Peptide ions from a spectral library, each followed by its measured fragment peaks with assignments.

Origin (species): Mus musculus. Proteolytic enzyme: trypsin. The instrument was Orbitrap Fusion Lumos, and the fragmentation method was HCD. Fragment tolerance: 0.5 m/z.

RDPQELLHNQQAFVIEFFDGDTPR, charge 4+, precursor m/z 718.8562
120.20 (I=22) imm(F)
121.12 (I=8)
128.99 (I=6)
136.14 (I=8)
175.05 (I=7) y1
185.19 (I=6) b3++
213.19 (I=6)
243.21 (I=12)
249.20 (I=9) b4++
267.21 (I=7)
272.16 (I=28) y2 or b2
273.14 (I=7)
313.15 (I=5)
329.25 (I=4)
356.20 (I=4) y3-NH3
371.18 (I=4)
373.26 (I=25) y3
374.18 (I=6) y3 M+1
417.03 (I=7)
444.44 (I=6)
454.11 (I=6)
477.66 (I=12) b12+++ or y8++
478.36 (I=6)
482.24 (I=6)
505.03 (I=4)
527.28 (I=4) y5-H2O
545.32 (I=32) y5
546.30 (I=13) y5 M+1
547.37 (I=5)
552.50 (I=7) b9++
616.44 (I=14) b10++
617.24 (I=10)
660.34 (I=43) y6
661.33 (I=20) y6 M+1
680.57 (I=31) b11++
681.31 (I=14)
715.99 (I=90) b12++
775.55 (I=19)
776.36 (I=18)
789.63 (I=100) b13++
790.51 (I=64)
807.36 (I=38) y7
808.31 (I=19) y7 M+1
825.08 (I=16)
839.20 (I=61) b14++
840.11 (I=40)
895.61 (I=22) b15++
954.41 (I=30) y8
955.43 (I=26)
956.39 (I=10)
960.25 (I=24) b16++
961.23 (I=28)
990.47 (I=7)
1065.42 (I=5) y9-H2O
1066.48 (I=3)
1083.46 (I=19) y9
1084.46 (I=18)
1085.50 (I=9)
1086.46 (I=5)
1103.64 (I=3) b9
1104.59 (I=3) b9 M+1
1196.54 (I=6) y10
1197.58 (I=5) y10 M+1
1198.55 (I=6)
Confidence in the match: 99%

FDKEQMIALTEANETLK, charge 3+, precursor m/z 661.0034
129.15 (I=54) y1-H2O
130.14 (I=49)
136.10 (I=83)
159.11 (I=62)
175.15 (I=47)
185.15 (I=88)
213.24 (I=40)
226.17 (I=38)
244.20 (I=43)
255.14 (I=40)
272.19 (I=81)
283.19 (I=56)
300.18 (I=17)
328.23 (I=34)
329.24 (I=23)
361.22 (I=26) y3
376.29 (I=23)
386.34 (I=17)
403.20 (I=15)
432.42 (I=14)
433.40 (I=14)
447.05 (I=18) b7++
447.97 (I=17)
475.34 (I=14)
504.37 (I=18)
527.30 (I=32)
556.38 (I=25)
557.77 (I=24)
561.97 (I=68)
564.26 (I=28)
604.27 (I=27) y5
675.39 (I=43) y6
689.37 (I=36) b12++
690.43 (I=41)
691.33 (I=29)
779.36 (I=51) b6
785.25 (I=22)
786.13 (I=23)
787.48 (I=22)
788.45 (I=29)
790.44 (I=27)
804.44 (I=45) y7
805.40 (I=43)
835.97 (I=36)
842.62 (I=73)
845.47 (I=33)
846.45 (I=46)
905.47 (I=69) y8
906.48 (I=27) y8 M+1
907.50 (I=18)
918.49 (I=38)
963.53 (I=24) b8
993.59 (I=40)
1018.56 (I=27) y9
1031.52 (I=23)
1074.56 (I=15)
1075.54 (I=14)
1089.56 (I=24) y10
1090.53 (I=14) y10 M+1
1107.54 (I=25)
1108.57 (I=100)
1109.56 (I=18)
1110.53 (I=16)
1131.40 (I=15)
Confidence in the match: 99%

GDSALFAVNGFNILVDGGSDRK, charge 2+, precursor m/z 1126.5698
129.12 (I=16) y1-H2O
159.04 (I=14)
175.08 (I=16)
183.23 (I=25)
187.22 (I=14)
211.18 (I=34)
221.13 (I=14)
227.12 (I=14)
268.14 (I=14)
270.22 (I=15)
272.14 (I=14)
303.22 (I=38) y2
312.23 (I=24)
313.18 (I=32) b4-H2O
331.12 (I=32) b4
332.22 (I=29)
343.33 (I=15)
416.22 (I=19) a5
426.22 (I=15) b5-H2O
431.32 (I=15)
433.28 (I=16)
444.32 (I=30) b5
490.32 (I=16)
515.32 (I=17)
545.36 (I=15) y5-NH3
546.33 (I=21)
591.26 (I=20) b6
619.40 (I=100) y6
620.38 (I=30) y6 M+1
644.33 (I=19) b7-H2O
662.32 (I=34) b7
663.38 (I=16) b7 M+1
716.34 (I=15) y7-H2O
717.32 (I=14)
734.42 (I=41) y7
735.38 (I=18) y7 M+1
761.42 (I=15) b8
831.77 (I=19) y16++
833.52 (I=32) y8
834.52 (I=20) y8 M+1
905.43 (I=20)
928.68 (I=16)
946.52 (I=42) y9
947.51 (I=17) y9 M+1
961.89 (I=32) y18++
1041.05 (I=20)
1059.60 (I=19) y10
1093.61 (I=14)
1094.62 (I=14)
1118.58 (I=27)
1173.66 (I=27) y11
1174.67 (I=20) y11 M+1
1321.87 (I=19)
1377.78 (I=47) y13
1378.73 (I=44) y13 M+1
1474.74 (I=15) y14-NH3
1475.71 (I=16) y14-NH3 M+1
1491.76 (I=57) y14
1492.80 (I=73)
1590.86 (I=30) y15
1591.82 (I=33) y15 M+1
1661.90 (I=29) y16
1662.94 (I=39)
1810.02 (I=17)
Confidence in the match: 99%

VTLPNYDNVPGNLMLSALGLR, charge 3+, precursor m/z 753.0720
136.08 (I=27) imm(Y)
155.07 (I=17)
173.09 (I=18) a2 or y3++
175.15 (I=28) y1
183.10 (I=35)
199.16 (I=16)
201.07 (I=23) b2
212.17 (I=20)
229.15 (I=17)
269.12 (I=70)
270.12 (I=15)
296.29 (I=25) b3-H2O
312.21 (I=13)
345.29 (I=31) y3
354.29 (I=18)
373.25 (I=22)
375.20 (I=13)
382.25 (I=28)
419.90 (I=26)
425.28 (I=24)
458.29 (I=22) y4
459.31 (I=14)
476.48 (I=17)
490.33 (I=20)
502.38 (I=19)
524.33 (I=21)
529.43 (I=26) y5
542.54 (I=15)
543.46 (I=15)
599.55 (I=18)
601.33 (I=16)
604.34 (I=22)
616.45 (I=83) y6
617.44 (I=38) y6 M+1
621.64 (I=34) y12++
699.59 (I=16) b13++
703.35 (I=41)
704.36 (I=27)
729.50 (I=100) y7
730.51 (I=56) y7 M+1
764.42 (I=24)
821.45 (I=70) b15++
822.43 (I=29)
856.72 (I=45)
857.62 (I=32)
860.52 (I=88) y8
861.53 (I=57) y8 M+1
917.44 (I=19) b8
920.50 (I=28)
921.52 (I=17)
969.57 (I=32)
973.44 (I=23)
998.39 (I=16)
1016.56 (I=32) b9
1017.52 (I=33)
1084.56 (I=17)
1085.50 (I=15)
1090.63 (I=24)
1144.68 (I=17) y11
1145.68 (I=16)
1189.64 (I=15)
1241.78 (I=46) y12
1242.76 (I=56)
1243.77 (I=22)
Confidence in the match: 99%

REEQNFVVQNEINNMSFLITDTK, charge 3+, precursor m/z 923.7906
120.20 (I=19) imm(F)
129.14 (I=20) a1 or y1-H2O
159.11 (I=19)
185.09 (I=17)
187.16 (I=20)
199.11 (I=17)
226.12 (I=18)
228.14 (I=23)
229.16 (I=15)
244.16 (I=21)
248.28 (I=39) y2
286.19 (I=18) b2
329.24 (I=15) b5++
342.20 (I=14)
355.19 (I=12)
363.23 (I=19) y3
372.16 (I=17)
388.93 (I=13)
402.85 (I=31) b6++
452.35 (I=17) b7++
464.28 (I=67) y4
465.33 (I=14) y4 M+1
471.27 (I=17)
543.28 (I=16) b4
577.37 (I=34) y5
578.43 (I=15) y5 M+1
623.05 (I=13) b10++
657.35 (I=31) b5
658.29 (I=17) b5 M+1
687.46 (I=44) b11++
688.35 (I=14)
690.46 (I=28) y6
776.39 (I=13) a6
796.92 (I=19)
804.45 (I=65) b6
805.37 (I=27) b6 M+1
837.50 (I=24) y7
838.50 (I=13) y7 M+1
875.49 (I=30) a7 or y15-H2O++
876.47 (I=17)
903.49 (I=100) b7
904.48 (I=42) b7 M+1
905.47 (I=22)
974.55 (I=24) a8 or y17-H2O++
1002.47 (I=78) b8
1003.49 (I=53) b8 M+1
1004.61 (I=18)
1055.57 (I=25) y9
1056.53 (I=14) y9 M+1
1061.94 (I=19)
1104.86 (I=30)
1130.58 (I=40) b9
1131.66 (I=25) b9 M+1
1137.71 (I=16)
1169.67 (I=26) y10
1191.68 (I=14)
1244.66 (I=12) b10
1266.65 (I=13) y11-NH3
1283.67 (I=42) y11
1284.64 (I=32) y11 M+1
1285.68 (I=23)
1373.72 (I=26) b11
1396.82 (I=18) y12
1397.77 (I=13) y12 M+1
Confidence in the match: 99%